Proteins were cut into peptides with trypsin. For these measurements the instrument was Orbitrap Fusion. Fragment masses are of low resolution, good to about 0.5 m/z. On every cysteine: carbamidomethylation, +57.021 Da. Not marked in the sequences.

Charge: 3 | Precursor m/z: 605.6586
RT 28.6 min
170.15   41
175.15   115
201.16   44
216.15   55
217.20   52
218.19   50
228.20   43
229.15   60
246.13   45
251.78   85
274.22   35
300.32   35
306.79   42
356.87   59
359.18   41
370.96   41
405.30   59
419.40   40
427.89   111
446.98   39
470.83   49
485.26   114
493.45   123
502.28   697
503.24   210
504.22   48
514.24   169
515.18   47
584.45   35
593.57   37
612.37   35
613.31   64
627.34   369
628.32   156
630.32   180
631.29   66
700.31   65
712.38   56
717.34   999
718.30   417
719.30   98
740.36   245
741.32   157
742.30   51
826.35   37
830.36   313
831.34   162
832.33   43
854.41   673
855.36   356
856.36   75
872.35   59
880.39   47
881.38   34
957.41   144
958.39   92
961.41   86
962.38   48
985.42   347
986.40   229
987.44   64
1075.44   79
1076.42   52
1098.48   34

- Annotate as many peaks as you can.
  175.15 = y1 +R, 274.22 = y2 +V, 405.30 = y3 +M, 502.28 = y4 +P, 251.78 = y4++, 630.32 = y5 +Q, 717.34 = y6 +S, 359.18 = y6++, 830.36 = y7 +L, 961.41 = y8 +M, 1075.44 = y9 +N, 514.24 = b4, 627.34 = b5 +L, 740.36 = b6 +I, 854.41 = b7 +N, 427.89 = b7++, 985.42 = b8 +M, 493.45 = b8++, 1098.48 = b9 +L, 485.26 = y4-NH3, 612.37 = y5-H2O, 613.31 = y5-NH3, 712.38 = a6, 503.24 = y4 isotope, 515.18 = b4 isotope, 628.32 = b5 isotope, 631.29 = y5 isotope, 718.30 = y6 isotope, 831.34 = y7 isotope, 855.36 = b7 isotope, 962.38 = y8 isotope, 986.40 = b8 isotope, 1076.42 = y9 isotope

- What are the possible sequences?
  {"LREDLINMLSQPMVR": 0.99}

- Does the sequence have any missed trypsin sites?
  1, namely after R2.